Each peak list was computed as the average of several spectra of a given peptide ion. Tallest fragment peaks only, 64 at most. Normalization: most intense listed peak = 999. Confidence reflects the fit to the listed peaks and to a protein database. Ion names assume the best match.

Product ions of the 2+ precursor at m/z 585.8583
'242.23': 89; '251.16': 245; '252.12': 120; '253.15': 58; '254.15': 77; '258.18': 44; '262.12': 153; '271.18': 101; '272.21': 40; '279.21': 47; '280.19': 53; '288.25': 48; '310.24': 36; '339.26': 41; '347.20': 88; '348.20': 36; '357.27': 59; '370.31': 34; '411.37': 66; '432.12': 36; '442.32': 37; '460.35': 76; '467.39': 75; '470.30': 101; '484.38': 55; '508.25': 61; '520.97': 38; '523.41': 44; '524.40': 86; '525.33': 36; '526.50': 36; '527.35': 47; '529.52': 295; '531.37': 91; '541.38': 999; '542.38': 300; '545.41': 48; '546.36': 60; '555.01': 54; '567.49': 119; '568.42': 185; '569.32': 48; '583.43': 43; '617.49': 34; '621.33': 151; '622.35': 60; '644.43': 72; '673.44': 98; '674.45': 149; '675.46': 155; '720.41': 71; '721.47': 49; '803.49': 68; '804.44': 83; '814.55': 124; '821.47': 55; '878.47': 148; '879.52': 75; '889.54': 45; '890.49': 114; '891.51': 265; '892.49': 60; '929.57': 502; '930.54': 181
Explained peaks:
- y3 +AEK, 347.20
- y4 +I, 460.35
- y5 +A, 531.37
- y6 +L, 644.43
- y8 +GL, 814.55
- y9 +D, 929.57
- y10++ +K, 529.52
- b2 +LK, 242.23
- b3 +D, 357.27
- b5 +GL, 527.35
- y2-H2O, 258.18
- y4-H2O, 442.32
- b3-H2O, 339.26
- b9-NH3, 878.47
- b9-NH3 isotope, 879.52
- y9 isotope, 930.54
Proposed peptides:
1) LKDGLLAIAEK, 0.99
Mods: none | Chemical formula: C53H95N13O16 | Intensity explained: 28% | Backbone bonds with an ion: 7 of 10 | Protein match: 4-aminobutyrate aminotransferase GabT (gabT, P22256) | Taxon: Escherichia coli | Order not shown by the fragments: G4-L5, A9-K11

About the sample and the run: Origin (species): Escherichia coli. Which fragmentation method? HCD. Fragments were measured at unit resolution, so match them within 0.5 m/z.